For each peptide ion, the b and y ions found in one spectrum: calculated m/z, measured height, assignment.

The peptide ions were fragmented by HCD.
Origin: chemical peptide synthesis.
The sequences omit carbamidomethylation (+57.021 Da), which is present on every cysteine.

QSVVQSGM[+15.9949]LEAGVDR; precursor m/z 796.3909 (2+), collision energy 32
175.119 63 y1
216.098 63 b2
290.146 29 y2
315.166 96 b3
389.214 6 y3
414.235 23 b4
446.236 30 y4
517.273 59 y5
542.293 6 b5
639.311 6 y12(2+)
646.315 33 y6
732.362 5 y14(2+)
759.400 32 y7
906.435 8 y8
963.456 48 y9
1050.488 100 y10
1178.547 81 y11
1277.615 49 y12
1376.684 13 y13

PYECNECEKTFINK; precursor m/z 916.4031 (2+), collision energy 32
147.113 45 y1
261.123 91 b2
261.156 100 y2
374.240 23 y3
390.166 48 b3
521.308 29 y4
550.197 19 b4
622.356 27 y5
664.240 12 b5
721.824 14 y11(2+)
750.451 26 y6
786.345 29 y12(2+)
793.282 21 b6
867.877 30 y13(2+)
1039.524 32 y8
1082.355 27 b8
1282.610 22 y10
1442.640 27 y11
1458.566 23 b11
1571.651 35 b12

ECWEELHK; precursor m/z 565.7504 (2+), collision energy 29
147.113 21 y1
284.172 36 y2
290.081 35 b2
397.256 21 y3
421.214 19 y6(2+)
476.160 3 b3
501.229 23 y7(2+)
526.298 37 y4
605.202 1 b4
655.341 58 y5
841.420 100 y6
984.388 7 b7
1001.451 4 y7

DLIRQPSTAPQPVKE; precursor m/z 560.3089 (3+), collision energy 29
148.060 24 y1
229.118 34 b2
236.642 4 y4(2+)
276.155 41 y2
313.685 7 b5(2+)
342.202 5 b3
349.198 87 y6(2+)
362.211 6 b6(2+)
375.224 3 y3
384.716 8 y7(2+)
405.727 7 b7(2+)
435.240 2 y8(2+)
456.251 6 b8(2+)
472.277 99 y4
491.769 4 b9(2+)
498.303 9 b4
527.282 5 y10(2+)
600.335 5 y5
604.325 2 b11(2+)
626.362 38 b5
652.852 2 b12(2+)
669.362 24 y12(2+)
697.388 100 y6
702.386 4 b13(2+)
725.904 59 y13(2+)
768.425 16 y7
810.447 7 b7
869.473 23 y8
911.495 17 b8
956.505 3 y9
982.532 46 b9
1053.557 2 y10
1207.643 3 b11

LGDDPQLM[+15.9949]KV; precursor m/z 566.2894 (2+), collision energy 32
118.086 5 y1
171.113 32 b2
246.181 26 y2
286.140 38 b3
366.210 22 y6(2+)
393.217 26 y3
401.167 41 b4
423.723 2 y7(2+)
498.219 3 b5
506.301 21 y4
626.278 15 b6
634.359 6 y5
731.412 100 y6
739.362 8 b7
846.439 13 y7
886.398 6 b8
961.466 15 y8
1018.487 49 y9

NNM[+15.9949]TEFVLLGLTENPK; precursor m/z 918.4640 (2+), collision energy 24
147.113 2 y1
229.093 13 b2
244.166 20 y2
358.208 13 y3
376.129 22 b3
477.176 11 b4
487.251 8 y4
588.299 24 y5
606.219 15 b5
701.383 12 y6
753.287 11 b6
758.404 100 y7
804.421 6 y14(2+)
852.356 18 b7
871.488 48 y8
965.440 14 b8
984.572 75 y9
1078.524 16 b9
1083.641 37 y10
1135.545 7 b10
1230.709 45 y11
1248.629 6 b11
1349.677 1 b12
1359.752 20 y12
1460.800 26 y13
1592.762 2 b14
1607.835 4 y14

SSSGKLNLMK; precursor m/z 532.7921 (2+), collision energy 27
147.113 49 y1
175.071 27 b2
278.153 26 y2
319.125 2 b4
337.677 2 b7(2+)
373.733 3 y6(2+)
391.237 6 y3
394.219 5 b8(2+)
402.244 9 y7(2+)
445.760 100 y8(2+)
447.220 5 b5
459.739 2 b9(2+)
489.276 52 y9(2+)
505.280 13 y4
560.304 9 b6
618.364 28 y5
674.347 11 b7
746.459 9 y6
787.431 38 b8
803.481 29 y7
890.513 48 y8
918.471 27 b9
977.545 3 y9